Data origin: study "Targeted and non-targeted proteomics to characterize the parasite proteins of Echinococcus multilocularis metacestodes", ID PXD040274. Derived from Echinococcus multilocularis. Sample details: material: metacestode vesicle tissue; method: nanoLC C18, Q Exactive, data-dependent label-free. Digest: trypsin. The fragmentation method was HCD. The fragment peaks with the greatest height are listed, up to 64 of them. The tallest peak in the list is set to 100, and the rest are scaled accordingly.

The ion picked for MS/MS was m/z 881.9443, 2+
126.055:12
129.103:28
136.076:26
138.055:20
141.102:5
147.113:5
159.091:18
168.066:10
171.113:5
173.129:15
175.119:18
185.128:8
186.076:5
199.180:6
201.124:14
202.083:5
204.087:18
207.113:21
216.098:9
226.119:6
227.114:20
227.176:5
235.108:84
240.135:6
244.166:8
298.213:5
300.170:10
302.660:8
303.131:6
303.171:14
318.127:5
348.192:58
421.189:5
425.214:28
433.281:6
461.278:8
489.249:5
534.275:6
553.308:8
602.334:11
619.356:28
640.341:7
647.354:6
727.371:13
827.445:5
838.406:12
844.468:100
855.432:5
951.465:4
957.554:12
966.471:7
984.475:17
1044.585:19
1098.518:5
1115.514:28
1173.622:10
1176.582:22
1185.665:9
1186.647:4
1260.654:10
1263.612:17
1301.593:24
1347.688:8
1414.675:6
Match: KEEISPQYWENLAR
How sure: very likely, 90%
Alternatives: none in contention
Chemical formula: C79H119N21O25
Calculated monoisotopic mass: 1761.8686 Da
Error: +3.1 ppm
Explained intensity: 12%
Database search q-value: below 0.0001
Species: Echinococcus multilocularis
Observed mass: 1761.874 Da
Order taken from the database: K1-I4, P6-Q7, Y8-A13
Peak annotations: y1 at 175.12; y7 at 951.47; y9 at 1176.58; y10 at 1263.61; b2-H2O at 240.14; imm Y at 136.08; imm W at 159.09
Apparently also in the isolation window: YALLWMEQSSKPTHA, charge 2, m/z 881.44; its peaks: y2 at 227.11; b2 at 235.11; b3 at 348.19; y4 at 425.21; b4 at 461.28; y5 at 553.31; y6 at 640.34; b5 at 647.35; y7 at 727.37; y8 at 855.43; y9 at 984.48; y10 at 1115.51; y11 at 1301.59; y12 at 1414.68